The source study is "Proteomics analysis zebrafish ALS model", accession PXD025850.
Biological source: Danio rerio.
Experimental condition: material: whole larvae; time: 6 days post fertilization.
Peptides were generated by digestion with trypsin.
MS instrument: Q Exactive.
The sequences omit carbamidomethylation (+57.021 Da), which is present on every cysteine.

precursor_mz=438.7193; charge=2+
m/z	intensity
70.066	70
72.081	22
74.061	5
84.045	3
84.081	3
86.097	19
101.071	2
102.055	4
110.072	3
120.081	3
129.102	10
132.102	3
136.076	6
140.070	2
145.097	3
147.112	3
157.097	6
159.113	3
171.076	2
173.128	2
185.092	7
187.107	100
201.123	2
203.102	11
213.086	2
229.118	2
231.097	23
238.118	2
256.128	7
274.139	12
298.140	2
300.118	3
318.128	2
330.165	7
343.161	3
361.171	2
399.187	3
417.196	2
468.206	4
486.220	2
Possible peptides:
- TEVSSVSPA - 0.99
PTMs: none
Molecular formula: C36H61N9O16
Monoisotopic mass: 875.4236 Da
Share of listed intensity explained: 79%
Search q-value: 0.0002
Fragment ions: y2 = 187.107, y3 = 274.139, b2 = 231.097, b3 = 330.165, b4 = 417.196, y3-H2O = 256.128, b2-H2O = 213.086, b4-H2O = 399.187, b5-H2O = 486.220, a1 = 74.061, a2 = 203.102, internal SP-CO = 157.097, internal SP = 185.092, internal EV-CO = 201.123, internal EV = 229.118, internal SSVS = 361.171, immonium P = 70.066, immonium V = 72.081, immonium E-H2O = 84.045, immonium E = 102.055